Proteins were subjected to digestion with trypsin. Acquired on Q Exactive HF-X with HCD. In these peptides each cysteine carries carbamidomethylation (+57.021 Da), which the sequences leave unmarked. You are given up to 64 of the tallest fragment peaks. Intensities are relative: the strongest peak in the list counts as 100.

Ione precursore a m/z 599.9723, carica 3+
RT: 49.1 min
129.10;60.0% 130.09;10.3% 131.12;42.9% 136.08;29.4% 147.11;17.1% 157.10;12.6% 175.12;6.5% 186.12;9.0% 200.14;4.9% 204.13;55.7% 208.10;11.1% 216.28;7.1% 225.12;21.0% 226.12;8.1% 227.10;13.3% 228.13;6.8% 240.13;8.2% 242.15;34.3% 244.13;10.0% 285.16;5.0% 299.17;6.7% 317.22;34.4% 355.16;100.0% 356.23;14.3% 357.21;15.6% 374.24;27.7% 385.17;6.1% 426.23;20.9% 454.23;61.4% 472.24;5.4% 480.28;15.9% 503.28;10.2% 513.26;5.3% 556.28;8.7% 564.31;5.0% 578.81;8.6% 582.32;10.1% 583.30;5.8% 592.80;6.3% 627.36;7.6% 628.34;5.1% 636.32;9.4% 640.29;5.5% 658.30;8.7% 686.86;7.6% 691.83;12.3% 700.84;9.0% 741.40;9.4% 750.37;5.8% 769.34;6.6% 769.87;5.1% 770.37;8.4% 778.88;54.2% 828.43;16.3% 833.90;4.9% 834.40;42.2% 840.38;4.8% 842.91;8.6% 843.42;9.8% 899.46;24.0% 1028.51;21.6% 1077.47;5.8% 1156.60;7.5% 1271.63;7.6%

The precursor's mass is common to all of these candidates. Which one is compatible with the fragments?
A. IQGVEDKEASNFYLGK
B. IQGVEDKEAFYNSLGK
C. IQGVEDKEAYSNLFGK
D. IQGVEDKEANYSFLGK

A, i.e. IQGVEDKEASNFYLGK.

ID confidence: 0.99
Fragment assignments:
* 129.10 = y1-18
* 204.13 = y2
* 778.88 = y14(2+)
* 834.40 = y15-17(2+)
* 317.22 = y3
* 242.15 = b2
* 136.08 = imm(Y)
* 899.46 = precursor(2+)
* 1028.51 = y9
* 225.12 = b2-17
* 147.11 = y1
* 828.43 = y7
* 480.28 = y4
* 157.10 = int(GV)
* 691.83 = y12-18(2+)
* 130.09 = y1-17
* 244.13 = int(DK)
* 843.42 = y15(2+) M+1
* 636.32 = y11(2+)
* 741.40 = y6
* 700.84 = y12(2+)
* 186.12 = y2-18
* 842.91 = y15(2+)
* 578.81 = y10(2+)
* 770.37 = y14-17(2+)
* 1271.63 = y11
* 627.36 = y5
* 1156.60 = y10
* 299.17 = b3
* 750.37 = y13(2+)
* 472.24 = int(VEDK)
* 769.87 = y14-18(2+)
* 285.16 = int(QGV)
* 833.90 = y15-18(2+)